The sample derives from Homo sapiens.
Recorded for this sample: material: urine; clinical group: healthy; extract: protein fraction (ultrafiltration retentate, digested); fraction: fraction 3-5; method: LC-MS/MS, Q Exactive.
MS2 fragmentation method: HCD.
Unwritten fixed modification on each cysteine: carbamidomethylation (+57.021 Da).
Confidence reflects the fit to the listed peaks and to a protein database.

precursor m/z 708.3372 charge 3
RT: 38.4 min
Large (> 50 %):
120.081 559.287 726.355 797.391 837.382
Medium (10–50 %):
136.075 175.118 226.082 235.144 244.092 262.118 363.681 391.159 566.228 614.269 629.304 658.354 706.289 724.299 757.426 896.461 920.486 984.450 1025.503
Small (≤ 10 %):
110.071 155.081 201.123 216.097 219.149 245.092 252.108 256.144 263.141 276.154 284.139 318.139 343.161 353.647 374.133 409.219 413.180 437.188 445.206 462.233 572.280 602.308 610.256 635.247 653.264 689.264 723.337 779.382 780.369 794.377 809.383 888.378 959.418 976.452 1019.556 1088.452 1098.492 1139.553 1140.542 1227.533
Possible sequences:
1. [+43.0058]-AHGQESAIFNEVAPGYFSR: confident, 99%
Modified residues: carbamylation on the N-terminus
Molecular formula: C94H135N27O30
Calculated monoisotopic mass: 2121.9868 Da
Mass error: +1.4 ppm
Intensity explained: 75%
From protein: Secreted and transmembrane protein 1 (SECTM1, Q8WVN6)
Position in protein: 70-88
Order not shown by the fragments: A1-H2, G3-Q4, F17-S18
Labelled peaks:
| m/z | ion |
|---|---|
| 110.071 | H immonium |
| 120.081 | F immonium |
| 136.075 | Y immonium |
| 155.081 | int(PG) |
| 175.118 | y1+ |
| 216.097 | int(NE-CO) |
| 226.082 | int(NE-H2O) |
| 244.092 | int(NE) |
| 252.108 | b2+ |
| 262.118 | int(FN) |
| 343.161 | int(NEV) |
| 353.647 | b7-H2O++ |
| 363.681 | y6++ |
| 391.159 | int(FNE) |
| 409.219 | y3+ |
| 437.188 | b4+ |
| 566.228 | b5+ |
| 572.280 | y4+ |
| 614.269 | b11++ |
| 629.304 | y5+ |
| 635.247 | b6-H2O+ |
| 653.264 | b6+ |
| 706.289 | b7-H2O+ |
| 724.299 | b7+ |
| 726.355 | y6+ |
| 779.382 | y14++ |
| 780.369 | y7-NH3+ |
| 797.391 | y7+ |
| 809.383 | a8+ |
| 837.382 | b8+ |
| 896.461 | y8+ |
| 984.450 | b9+ |
| 1025.503 | y9+ |
| 1098.492 | b10+ |
| 1139.553 | y10+ |
| 1227.533 | b11+ |